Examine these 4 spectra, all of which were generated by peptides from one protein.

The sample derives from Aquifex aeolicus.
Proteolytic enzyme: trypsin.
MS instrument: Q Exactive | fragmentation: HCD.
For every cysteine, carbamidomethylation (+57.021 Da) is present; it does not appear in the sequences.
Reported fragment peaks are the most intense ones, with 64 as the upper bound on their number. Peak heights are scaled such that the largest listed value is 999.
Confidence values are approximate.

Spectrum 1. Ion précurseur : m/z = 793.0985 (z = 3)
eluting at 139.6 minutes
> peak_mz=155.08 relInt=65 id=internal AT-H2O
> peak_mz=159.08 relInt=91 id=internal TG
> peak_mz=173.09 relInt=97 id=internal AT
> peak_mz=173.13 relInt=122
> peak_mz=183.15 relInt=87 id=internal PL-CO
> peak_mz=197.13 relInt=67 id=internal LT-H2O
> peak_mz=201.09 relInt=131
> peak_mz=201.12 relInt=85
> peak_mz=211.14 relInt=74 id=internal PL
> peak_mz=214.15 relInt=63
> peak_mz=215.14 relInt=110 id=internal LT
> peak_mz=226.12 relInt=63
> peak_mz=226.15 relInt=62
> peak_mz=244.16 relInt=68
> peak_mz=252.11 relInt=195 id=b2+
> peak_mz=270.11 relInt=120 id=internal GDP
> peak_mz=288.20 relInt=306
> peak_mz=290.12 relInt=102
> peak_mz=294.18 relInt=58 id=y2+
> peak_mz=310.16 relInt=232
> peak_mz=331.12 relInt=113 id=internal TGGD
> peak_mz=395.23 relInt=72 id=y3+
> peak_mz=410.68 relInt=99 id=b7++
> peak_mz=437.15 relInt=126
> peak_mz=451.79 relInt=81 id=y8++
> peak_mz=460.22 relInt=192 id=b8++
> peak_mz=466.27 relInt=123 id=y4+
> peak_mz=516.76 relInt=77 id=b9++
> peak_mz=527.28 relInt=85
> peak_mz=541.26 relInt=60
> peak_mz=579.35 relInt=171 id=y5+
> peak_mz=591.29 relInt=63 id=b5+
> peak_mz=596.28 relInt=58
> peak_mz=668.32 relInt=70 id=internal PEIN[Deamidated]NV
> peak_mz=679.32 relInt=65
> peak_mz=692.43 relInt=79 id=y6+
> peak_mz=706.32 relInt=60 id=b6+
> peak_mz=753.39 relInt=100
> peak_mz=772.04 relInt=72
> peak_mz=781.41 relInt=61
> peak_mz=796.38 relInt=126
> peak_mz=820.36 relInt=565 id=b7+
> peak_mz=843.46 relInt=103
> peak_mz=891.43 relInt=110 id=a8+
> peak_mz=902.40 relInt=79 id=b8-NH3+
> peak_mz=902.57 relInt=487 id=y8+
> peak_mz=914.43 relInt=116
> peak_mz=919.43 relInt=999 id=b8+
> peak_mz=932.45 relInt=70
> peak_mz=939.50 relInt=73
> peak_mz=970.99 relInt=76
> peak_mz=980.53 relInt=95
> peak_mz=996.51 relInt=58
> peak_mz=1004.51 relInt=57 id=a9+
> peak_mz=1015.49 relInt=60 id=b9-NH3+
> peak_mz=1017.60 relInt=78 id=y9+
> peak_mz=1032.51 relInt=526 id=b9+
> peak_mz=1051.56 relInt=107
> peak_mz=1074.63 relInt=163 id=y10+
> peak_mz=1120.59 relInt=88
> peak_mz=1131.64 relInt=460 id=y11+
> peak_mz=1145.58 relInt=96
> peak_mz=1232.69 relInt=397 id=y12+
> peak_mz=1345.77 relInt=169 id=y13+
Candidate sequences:
#1 NHPEIN[Deamidated]NVLLTGGDPLILATFK - 85%
#2 NHPEINN[Deamidated]VLLTGGDPLILATFK - 10%

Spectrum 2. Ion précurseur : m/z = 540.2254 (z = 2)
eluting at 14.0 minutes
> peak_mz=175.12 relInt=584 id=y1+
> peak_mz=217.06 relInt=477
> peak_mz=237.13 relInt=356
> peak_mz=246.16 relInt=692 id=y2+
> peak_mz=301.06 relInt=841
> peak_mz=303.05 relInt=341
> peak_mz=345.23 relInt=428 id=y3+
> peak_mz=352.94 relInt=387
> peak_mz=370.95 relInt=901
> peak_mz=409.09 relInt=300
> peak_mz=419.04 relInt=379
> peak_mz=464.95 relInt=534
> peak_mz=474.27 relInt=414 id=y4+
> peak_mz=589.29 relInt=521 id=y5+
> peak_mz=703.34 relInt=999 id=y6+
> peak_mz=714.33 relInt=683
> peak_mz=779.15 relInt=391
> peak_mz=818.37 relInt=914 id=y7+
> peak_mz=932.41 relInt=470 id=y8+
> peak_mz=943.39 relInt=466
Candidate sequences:
#1 M[Oxidation]NDNDEVAR - 99%

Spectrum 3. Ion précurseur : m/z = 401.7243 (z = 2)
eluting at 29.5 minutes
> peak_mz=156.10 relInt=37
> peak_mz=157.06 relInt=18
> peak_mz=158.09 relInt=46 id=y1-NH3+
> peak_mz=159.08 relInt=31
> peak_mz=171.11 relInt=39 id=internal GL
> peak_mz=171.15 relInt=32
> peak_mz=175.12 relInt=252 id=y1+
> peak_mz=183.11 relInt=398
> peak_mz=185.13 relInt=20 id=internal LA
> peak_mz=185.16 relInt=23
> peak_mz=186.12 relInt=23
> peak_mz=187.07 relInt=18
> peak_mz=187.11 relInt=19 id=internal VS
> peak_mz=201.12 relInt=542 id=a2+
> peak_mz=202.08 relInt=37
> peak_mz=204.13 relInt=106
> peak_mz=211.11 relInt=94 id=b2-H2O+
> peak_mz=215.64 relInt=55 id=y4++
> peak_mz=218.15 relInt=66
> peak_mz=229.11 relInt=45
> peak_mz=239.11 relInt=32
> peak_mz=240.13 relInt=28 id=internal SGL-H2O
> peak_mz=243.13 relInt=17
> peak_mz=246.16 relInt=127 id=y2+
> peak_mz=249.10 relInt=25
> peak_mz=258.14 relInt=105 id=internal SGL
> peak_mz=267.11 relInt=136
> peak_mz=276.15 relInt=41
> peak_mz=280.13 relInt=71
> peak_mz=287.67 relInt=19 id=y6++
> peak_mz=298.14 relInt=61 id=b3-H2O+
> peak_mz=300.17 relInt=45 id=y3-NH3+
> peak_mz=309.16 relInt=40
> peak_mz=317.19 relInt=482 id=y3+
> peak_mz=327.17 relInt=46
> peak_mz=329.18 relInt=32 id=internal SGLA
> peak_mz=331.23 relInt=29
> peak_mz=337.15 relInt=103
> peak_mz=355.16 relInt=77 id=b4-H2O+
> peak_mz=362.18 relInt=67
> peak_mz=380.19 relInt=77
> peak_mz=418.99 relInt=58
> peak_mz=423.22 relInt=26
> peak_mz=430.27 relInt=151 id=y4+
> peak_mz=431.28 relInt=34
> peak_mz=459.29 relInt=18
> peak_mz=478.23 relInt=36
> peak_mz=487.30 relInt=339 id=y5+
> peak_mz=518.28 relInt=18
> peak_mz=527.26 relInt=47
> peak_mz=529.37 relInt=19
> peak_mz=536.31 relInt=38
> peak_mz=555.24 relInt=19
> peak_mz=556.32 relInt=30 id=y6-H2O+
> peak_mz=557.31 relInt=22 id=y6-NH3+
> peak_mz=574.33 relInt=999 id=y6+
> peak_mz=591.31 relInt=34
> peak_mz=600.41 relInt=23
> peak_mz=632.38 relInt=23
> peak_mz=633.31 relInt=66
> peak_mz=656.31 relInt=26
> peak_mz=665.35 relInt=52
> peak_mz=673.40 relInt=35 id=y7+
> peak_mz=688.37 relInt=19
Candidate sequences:
#1 EVSGLAAR - 99%

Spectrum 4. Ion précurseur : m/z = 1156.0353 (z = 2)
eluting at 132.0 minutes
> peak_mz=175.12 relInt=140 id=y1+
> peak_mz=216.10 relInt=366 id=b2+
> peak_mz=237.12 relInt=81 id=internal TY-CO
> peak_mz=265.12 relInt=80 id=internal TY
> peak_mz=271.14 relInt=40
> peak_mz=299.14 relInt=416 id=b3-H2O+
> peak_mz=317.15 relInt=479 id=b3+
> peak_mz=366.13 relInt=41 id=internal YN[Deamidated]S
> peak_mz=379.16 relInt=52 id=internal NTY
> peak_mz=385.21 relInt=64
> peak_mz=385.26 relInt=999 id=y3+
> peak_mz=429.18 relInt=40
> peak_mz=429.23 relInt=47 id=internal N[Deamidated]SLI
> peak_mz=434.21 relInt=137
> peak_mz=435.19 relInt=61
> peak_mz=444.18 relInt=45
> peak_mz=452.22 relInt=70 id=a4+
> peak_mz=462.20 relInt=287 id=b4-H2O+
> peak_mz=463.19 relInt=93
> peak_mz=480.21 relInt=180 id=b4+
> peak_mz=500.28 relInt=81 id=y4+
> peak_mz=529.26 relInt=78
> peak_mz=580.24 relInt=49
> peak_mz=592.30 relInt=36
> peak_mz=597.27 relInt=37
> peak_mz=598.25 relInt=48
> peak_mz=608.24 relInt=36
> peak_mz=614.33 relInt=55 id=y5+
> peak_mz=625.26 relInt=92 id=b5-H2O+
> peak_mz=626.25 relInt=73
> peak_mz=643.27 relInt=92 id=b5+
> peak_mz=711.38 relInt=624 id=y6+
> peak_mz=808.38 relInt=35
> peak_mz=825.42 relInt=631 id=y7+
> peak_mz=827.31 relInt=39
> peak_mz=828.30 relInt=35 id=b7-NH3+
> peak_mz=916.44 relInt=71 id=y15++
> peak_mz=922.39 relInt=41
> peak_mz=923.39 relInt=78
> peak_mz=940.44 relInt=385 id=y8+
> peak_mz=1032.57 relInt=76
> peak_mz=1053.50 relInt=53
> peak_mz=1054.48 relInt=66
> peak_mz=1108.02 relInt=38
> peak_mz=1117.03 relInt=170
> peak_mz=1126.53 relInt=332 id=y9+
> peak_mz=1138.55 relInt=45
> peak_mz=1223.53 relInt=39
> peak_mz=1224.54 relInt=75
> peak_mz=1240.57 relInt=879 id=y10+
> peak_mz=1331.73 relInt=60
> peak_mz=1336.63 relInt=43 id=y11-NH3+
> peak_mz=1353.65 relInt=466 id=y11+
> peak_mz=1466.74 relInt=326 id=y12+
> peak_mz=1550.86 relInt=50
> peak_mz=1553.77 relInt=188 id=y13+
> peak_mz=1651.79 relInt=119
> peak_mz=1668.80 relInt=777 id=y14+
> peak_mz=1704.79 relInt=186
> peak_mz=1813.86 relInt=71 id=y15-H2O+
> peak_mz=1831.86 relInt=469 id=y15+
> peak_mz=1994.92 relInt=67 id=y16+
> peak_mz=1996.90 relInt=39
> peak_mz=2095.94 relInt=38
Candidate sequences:
#1 TNTYYN[Deamidated]SLINWDNPNDPIR - 99%

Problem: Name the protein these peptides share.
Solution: Putative L-lysine 2,3-aminomutase aq_1632 (aq_1632, O67554).

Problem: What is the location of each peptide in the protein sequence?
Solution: TNTYYNSLINWDNPNDPIR (36-54), MNDNDEVAR (114-122), NHPEINNVLLTGGDPLILATFK (133-154), EVSGLAAR (299-306).

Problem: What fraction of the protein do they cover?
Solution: 16% of the protein: 58 of 374 residues.